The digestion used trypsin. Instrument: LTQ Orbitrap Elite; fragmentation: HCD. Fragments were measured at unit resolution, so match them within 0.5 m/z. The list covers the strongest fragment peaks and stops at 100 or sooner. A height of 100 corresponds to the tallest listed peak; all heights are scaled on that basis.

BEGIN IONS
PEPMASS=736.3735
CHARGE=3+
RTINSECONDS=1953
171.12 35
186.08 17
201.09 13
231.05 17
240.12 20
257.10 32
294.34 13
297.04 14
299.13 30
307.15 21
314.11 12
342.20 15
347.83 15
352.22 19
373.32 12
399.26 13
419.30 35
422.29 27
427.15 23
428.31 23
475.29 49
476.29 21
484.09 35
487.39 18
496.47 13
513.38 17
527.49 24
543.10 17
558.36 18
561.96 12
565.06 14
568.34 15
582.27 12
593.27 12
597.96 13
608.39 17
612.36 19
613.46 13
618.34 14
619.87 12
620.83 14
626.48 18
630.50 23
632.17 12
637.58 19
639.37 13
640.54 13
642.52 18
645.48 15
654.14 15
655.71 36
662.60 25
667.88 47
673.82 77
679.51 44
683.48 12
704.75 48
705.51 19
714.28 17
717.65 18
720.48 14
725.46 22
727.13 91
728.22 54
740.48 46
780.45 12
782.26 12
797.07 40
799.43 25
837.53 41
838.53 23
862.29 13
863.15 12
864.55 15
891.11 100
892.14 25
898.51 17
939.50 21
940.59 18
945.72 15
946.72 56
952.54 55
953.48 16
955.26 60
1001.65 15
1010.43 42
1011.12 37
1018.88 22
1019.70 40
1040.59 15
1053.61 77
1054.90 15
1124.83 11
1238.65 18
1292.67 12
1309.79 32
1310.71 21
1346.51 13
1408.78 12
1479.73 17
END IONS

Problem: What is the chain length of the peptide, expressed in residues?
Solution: 22 residues in total.

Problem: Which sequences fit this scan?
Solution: AVQQGMIAVANATDGTAADKFK
P(correct): 0.99

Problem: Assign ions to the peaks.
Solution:
b(2)+	171.12
y(2)+	294.34
b(3)+	299.13
y(8)++	419.30
y(3)+	422.29
b(4)+	427.15
b(5)+	484.09
y(10)++	527.49
y(5)+	608.39
y(13)++	655.71
y(6)+	679.51
y(14)++	704.75
y(15)++	740.48
y(7)+	780.45
y(16)++	797.07
b(8)+	799.43
y(8)+	837.53
y(8)+ iso1	838.53
y(18)++	891.11
b(9)+	898.51
y(9)+	952.54
y(9)+ iso1	953.48
y(19)++	955.26
y(10)+	1053.61
y(12)+	1238.65
y(13)+	1309.79
y(13)+ iso1	1310.71
y(14)+	1408.78
y(15)+	1479.73

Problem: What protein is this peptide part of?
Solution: Penicillin-binding protein 2 (Ccel_2560, B8I6C3, Ruminiclostridium cellulolyticum), residues 592 to 613.

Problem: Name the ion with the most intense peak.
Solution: That's y(18)++ at m/z 891.11, in other words the last 18 residues (GMIAVANATDGTAADKFK), charge 2+.

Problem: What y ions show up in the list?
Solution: y2, y3, y5, y6, y7, y8, y9, y10, y12, y13, y14, y15, y16, y18 and y19.